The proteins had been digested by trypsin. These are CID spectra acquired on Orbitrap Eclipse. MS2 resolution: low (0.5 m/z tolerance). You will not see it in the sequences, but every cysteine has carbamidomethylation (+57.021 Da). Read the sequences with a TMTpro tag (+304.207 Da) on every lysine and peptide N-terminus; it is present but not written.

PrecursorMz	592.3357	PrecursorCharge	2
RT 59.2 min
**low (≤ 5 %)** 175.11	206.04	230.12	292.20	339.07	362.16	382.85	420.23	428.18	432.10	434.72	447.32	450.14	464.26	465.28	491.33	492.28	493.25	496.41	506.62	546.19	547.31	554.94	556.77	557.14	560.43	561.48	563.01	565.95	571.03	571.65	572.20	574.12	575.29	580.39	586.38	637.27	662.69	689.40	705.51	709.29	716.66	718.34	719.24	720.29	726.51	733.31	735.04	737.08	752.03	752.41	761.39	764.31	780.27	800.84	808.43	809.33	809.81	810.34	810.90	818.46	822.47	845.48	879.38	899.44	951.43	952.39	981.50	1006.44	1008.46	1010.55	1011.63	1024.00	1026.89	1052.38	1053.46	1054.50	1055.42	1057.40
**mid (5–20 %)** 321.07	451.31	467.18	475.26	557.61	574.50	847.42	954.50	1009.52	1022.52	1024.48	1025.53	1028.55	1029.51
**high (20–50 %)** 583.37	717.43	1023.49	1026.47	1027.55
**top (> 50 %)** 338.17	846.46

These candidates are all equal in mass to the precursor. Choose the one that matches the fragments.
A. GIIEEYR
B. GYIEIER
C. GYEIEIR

Chosen: A (GIIEEYR). Matched fragment ions of the b and y series: 10 for A, 5 for B and 4 for C.

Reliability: 90%
Interpreted peaks:
321.07 → y2-NH3+
338.17 → y2+
450.14 → y3-NH3+
467.18 → y3+
475.26 → b2+
560.43 → a3+
583.37 → precursor-H2O++
709.29 → y5+
717.43 → b4+
718.34 → b4+ iso1
818.46 → a5+
846.46 → b5+
847.42 → b5+ iso1
1009.52 → b6+
1010.55 → b6+ iso1